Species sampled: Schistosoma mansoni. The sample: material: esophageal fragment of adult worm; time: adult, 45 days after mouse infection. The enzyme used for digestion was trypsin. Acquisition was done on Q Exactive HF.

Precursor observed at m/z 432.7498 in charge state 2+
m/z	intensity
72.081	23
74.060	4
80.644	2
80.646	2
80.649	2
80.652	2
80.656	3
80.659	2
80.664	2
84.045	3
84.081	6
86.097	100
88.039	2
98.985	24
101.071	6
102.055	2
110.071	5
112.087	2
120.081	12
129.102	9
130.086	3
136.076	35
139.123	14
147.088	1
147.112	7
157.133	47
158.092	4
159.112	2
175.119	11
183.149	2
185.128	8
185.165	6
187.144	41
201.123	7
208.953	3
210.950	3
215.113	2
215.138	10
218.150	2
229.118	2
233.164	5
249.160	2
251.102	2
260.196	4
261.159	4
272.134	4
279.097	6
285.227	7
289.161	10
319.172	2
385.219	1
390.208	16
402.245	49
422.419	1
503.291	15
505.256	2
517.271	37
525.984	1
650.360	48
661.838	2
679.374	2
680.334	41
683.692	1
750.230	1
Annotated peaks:
y1+ 175.119
y3+ 319.172
y4+ 390.208
y5+ 503.291
y6+ 650.360
b2+ 215.138
y1-NH3+ 158.092
y2-NH3+ 215.113
a1+ 74.060
a2+ 187.144
imm. L/I 86.097
imm. R-NH3 112.087
imm. F 120.081
Peptide call: TIFLASGR
Confidence: 99%
Monoisotopic mass: 863.4865 Da
Species: Schistosoma mansoni
Precursor neutral mass: 863.485 Da
Order taken from the database: T1-I2, S6-G7
Looks chimeric with: ALYDIGGR [z=2] - b2+ 185.128, y3+ 289.161, y4+ 402.245, y5+ 517.271, y6+ 680.334